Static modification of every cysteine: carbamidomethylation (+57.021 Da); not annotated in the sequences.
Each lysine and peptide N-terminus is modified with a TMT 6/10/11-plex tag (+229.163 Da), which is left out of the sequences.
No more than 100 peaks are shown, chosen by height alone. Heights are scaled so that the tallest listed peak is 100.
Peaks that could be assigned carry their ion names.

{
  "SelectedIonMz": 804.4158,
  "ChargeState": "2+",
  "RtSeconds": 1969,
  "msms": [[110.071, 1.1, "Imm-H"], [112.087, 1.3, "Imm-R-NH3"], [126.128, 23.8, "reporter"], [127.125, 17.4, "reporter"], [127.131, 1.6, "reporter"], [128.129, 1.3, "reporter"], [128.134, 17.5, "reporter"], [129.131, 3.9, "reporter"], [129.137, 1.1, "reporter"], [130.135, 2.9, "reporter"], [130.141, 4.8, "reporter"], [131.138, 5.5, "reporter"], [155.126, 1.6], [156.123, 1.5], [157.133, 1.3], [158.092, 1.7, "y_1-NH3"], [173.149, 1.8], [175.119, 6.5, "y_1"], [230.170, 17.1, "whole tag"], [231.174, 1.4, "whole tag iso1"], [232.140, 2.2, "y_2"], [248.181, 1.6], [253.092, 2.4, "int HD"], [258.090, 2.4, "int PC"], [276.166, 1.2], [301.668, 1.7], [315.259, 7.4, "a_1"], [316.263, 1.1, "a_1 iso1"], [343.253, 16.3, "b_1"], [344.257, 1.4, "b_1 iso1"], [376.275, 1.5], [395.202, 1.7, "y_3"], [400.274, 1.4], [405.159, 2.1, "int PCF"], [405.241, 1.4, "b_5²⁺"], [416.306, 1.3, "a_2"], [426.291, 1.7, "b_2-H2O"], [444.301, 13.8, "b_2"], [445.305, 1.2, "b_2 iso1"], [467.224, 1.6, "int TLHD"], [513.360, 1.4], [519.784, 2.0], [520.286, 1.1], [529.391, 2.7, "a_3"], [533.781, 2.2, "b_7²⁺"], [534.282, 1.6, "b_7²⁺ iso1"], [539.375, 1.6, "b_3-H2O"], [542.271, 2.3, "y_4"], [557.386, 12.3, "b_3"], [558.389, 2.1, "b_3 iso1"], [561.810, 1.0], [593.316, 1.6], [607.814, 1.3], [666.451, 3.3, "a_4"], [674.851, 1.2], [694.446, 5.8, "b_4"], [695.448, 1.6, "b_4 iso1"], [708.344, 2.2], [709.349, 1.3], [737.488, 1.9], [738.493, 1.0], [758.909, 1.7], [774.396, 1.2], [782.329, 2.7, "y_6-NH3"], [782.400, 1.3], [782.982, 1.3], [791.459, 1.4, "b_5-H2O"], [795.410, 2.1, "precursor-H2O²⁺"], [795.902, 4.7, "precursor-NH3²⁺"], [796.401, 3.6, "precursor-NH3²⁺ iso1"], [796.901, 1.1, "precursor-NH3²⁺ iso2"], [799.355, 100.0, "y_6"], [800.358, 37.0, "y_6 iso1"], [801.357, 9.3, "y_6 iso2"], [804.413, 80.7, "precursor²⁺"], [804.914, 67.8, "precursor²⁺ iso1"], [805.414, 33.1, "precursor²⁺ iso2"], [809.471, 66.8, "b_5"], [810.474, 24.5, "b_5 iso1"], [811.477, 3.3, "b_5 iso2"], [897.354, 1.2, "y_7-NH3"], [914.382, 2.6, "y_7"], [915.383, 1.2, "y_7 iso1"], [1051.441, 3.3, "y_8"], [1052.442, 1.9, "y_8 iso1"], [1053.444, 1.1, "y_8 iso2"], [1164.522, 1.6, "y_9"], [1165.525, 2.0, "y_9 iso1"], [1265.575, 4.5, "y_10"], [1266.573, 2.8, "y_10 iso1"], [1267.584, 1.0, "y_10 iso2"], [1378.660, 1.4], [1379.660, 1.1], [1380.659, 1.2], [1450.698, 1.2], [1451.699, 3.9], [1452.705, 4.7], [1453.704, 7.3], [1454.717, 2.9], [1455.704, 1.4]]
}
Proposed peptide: LTLHDPCFYGR
Confidence: almost certain, 99%
Elemental formula: C70[13C]4H111N18[15N]O19S
Theoretical neutral mass: 1606.8129 Da
Error: +2.6 ppm
Bond coverage: 9 of 10
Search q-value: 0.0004
Neutral mass: 1606.817 Da
Order taken from the database: P6-C7

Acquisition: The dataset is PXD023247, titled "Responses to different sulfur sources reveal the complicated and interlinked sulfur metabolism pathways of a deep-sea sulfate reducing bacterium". The analysed material came from Oceanidesulfovibrio marinus. The proteins underwent trypsin digestion. The fragmentation method was HCD, and the measurements were made on Q Exactive Plus.